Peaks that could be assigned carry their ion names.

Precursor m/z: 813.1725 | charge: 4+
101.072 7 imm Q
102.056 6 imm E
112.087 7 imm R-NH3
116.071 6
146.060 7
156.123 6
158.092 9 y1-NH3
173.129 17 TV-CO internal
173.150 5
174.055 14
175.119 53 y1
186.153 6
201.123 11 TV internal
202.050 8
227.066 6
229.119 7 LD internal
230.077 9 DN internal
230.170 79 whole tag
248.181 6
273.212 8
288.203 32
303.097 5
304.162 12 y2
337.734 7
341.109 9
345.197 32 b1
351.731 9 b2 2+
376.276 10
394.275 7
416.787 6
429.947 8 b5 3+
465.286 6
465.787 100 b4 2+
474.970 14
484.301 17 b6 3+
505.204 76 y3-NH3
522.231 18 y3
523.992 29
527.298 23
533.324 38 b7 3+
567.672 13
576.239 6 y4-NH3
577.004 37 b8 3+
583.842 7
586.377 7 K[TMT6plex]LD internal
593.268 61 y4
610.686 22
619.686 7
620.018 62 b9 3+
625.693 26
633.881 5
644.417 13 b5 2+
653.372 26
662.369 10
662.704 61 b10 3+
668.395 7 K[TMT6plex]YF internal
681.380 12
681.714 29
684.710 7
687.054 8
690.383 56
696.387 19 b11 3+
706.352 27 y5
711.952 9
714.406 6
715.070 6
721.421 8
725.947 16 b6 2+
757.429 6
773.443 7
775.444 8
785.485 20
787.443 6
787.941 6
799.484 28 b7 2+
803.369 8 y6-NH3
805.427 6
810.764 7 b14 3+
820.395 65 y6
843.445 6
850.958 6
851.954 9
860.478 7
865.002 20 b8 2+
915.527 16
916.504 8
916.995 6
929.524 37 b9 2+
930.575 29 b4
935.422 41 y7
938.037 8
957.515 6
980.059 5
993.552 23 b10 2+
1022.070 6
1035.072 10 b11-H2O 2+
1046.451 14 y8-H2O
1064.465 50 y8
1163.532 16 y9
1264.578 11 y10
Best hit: [TMT6plex]-DK[TMT6plex]LDK[TMT6plex]YFMEQTVEDNLAW[Dioxidation]ER
How sure: 90%
Mods: a TMT 6/10/11-plex tag on the N-terminus, a TMT 6/10/11-plex tag on K2, a TMT 6/10/11-plex tag on K5 and dioxidation on W18
Calculated monoisotopic mass: 3248.6632 Da
Explained intensity: 66%
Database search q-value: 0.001
Source protein: Myomesin 2 (Myom2, Q14BI5)
Location: 124-143
Species: Mus musculus
Precursor neutral mass: 3248.661 Da
Residues the ladder does not order: L3-D4

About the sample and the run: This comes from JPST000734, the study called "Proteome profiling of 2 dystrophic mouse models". Source species: Mus musculus. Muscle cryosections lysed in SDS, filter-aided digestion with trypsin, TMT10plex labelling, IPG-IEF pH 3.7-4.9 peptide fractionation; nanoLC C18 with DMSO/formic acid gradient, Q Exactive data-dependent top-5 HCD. Peptides were produced with trypsin as the protease. Run on Q Exactive, fragmented with HCD.